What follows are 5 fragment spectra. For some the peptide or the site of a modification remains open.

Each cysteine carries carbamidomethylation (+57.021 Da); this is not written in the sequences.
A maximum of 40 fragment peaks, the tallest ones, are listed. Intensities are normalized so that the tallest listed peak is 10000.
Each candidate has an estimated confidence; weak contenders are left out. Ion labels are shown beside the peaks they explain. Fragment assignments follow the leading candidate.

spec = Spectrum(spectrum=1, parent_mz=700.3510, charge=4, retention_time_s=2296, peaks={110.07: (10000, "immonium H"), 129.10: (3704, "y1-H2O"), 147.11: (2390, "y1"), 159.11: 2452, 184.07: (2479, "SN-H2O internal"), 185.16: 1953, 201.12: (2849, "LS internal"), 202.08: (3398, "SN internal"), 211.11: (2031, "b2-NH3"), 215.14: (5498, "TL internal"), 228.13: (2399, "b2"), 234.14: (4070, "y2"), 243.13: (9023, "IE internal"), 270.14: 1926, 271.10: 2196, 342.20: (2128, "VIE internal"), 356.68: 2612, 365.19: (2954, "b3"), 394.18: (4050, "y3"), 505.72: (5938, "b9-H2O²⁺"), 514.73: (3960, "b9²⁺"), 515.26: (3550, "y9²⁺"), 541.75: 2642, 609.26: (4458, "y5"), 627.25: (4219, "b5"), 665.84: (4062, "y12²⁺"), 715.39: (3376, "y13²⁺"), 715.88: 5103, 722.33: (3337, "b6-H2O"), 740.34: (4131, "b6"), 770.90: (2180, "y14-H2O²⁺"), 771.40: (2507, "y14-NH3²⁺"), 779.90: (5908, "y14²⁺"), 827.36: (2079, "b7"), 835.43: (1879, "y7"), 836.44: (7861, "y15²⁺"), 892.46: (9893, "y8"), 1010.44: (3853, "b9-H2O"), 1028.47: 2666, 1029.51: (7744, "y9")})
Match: VQHM(ox)DLSNSVIEVSTLHGILSQCSK
Conf.: high, 99%
Calculated monoisotopic mass: 2797.3739 Da | Error: +0.4 ppm | From protein: S-phase kinase-associated protein 2 (SKP2, Q13309)

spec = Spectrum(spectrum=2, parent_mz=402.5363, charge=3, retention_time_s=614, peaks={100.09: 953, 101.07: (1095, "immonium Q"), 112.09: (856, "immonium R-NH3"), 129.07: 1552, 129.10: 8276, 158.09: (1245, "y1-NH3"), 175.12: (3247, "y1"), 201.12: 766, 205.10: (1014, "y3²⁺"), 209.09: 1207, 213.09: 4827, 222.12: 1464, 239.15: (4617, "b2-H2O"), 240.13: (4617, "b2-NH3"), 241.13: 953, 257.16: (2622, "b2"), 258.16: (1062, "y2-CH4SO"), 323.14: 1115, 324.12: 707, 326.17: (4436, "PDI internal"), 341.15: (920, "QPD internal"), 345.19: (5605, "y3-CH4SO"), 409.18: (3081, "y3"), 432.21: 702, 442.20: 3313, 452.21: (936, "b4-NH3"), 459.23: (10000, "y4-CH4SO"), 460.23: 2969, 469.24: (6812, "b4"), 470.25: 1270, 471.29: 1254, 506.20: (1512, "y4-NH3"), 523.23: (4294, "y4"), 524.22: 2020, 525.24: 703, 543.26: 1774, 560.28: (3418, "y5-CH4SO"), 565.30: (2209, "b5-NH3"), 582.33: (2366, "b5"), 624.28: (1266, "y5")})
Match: KQPDITNSM(ox)R
Conf.: high, 99%
Calculated monoisotopic mass: 1204.5870 Da | Error: +0.0 ppm | From protein: Cyclin-A2 (CCNA2, P20248)

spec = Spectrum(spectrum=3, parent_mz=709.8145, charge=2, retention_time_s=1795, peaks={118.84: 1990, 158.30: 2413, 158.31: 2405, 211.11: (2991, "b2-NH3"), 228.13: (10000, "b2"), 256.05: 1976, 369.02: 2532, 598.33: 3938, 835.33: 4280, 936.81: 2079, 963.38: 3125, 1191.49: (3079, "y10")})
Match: NLHM(ox)EENTGETK
Conf.: low, 60%

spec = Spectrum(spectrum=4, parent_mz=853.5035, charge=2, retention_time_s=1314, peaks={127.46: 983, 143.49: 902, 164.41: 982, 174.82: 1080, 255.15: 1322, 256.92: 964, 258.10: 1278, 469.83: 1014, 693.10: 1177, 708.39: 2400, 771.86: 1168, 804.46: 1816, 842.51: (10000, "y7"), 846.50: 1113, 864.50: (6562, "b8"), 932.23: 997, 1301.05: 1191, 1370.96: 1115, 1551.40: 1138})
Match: (ac)-AEPVSPLKHFVLAKK
Conf.: low, 60%

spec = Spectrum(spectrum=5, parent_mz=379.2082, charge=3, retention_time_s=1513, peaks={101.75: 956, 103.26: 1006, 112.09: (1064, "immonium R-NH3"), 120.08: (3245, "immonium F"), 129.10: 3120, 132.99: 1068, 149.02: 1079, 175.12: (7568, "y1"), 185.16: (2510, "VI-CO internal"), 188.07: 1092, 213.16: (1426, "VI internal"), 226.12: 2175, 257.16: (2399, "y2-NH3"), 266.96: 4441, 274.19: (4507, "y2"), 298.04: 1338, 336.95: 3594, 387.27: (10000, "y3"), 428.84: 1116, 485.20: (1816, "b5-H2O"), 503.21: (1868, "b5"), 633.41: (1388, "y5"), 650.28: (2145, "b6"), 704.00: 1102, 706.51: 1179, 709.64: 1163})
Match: GSDKDFVIVR
Conf.: high, 99%
Calculated monoisotopic mass: 1134.6033 Da | Error: -0.5 ppm | From protein: S-phase kinase-associated protein 2 (SKP2, Q13309)

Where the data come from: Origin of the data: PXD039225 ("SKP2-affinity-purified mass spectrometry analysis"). The sample material stems from Homo sapiens. enzyme=trypsin. The mass spectrometer used was Q Exactive HF, with HCD as the fragmentation method.